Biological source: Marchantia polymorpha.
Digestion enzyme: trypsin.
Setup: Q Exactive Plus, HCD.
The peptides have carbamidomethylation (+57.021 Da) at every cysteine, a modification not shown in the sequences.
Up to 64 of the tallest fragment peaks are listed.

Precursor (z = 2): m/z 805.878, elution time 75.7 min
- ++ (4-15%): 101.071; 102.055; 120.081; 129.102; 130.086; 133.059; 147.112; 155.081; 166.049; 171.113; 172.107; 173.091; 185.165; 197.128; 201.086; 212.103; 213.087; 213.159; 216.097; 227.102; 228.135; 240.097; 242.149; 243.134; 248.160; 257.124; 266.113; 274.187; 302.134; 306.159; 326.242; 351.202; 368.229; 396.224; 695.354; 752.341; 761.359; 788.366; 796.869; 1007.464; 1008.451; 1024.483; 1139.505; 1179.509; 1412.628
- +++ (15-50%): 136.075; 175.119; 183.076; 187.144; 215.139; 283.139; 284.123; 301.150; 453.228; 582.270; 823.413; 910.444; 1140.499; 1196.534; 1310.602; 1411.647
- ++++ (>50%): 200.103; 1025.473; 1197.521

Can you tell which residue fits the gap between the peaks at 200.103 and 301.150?
Gap: 101.047 | Match: threonine (T) | Residue mass: 101.048

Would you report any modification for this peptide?
Yes, as follows: deamidation on N7.

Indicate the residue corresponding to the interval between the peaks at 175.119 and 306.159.
They sit 131.040 apart, and that matches methionine (M) (residue mass 131.040).

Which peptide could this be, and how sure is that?
AQTLGDN(deam)SQLEFMR (prob. 0.99)

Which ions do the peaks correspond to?
imm(Q)	101.071
imm(E)	102.055
imm(F)	120.081
int(LG)	171.113
a2	172.107
y1	175.119
b2-NH3	183.076
int(TL-CO)	187.144
int(TL-H2O)	197.128
b2	200.103
int(TL)	215.139
int(SQ)	216.097
int(QL)	242.149
int(LE)	243.134
b3-H2O	283.139
b3-NH3	284.123
b3	301.150
y2	306.159
b4-H2O	396.224
y3	453.228
y4	582.270
y5	695.354
y13-H2O^2+	761.359
parent-H2O^2+	796.869
y6	823.413
y7	910.444
y8-H2O	1007.464
y8-NH3	1008.451
y8	1025.473
y9	1140.499
y10-H2O	1179.509
y10	1197.521
y11	1310.602
y12	1411.647

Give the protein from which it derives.
Histidine kinase/HSP90-like ATPase domain-containing protein (AXG93_1217s1120, A0A176VSW0), residues 711 to 724 (not unique: other genes encoding it, 1).

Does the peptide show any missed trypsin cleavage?
No missed cleavages.

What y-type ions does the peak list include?
y1, y2, y3, y4, y5, y6, y7, y8, y9, y10, y11 and y12.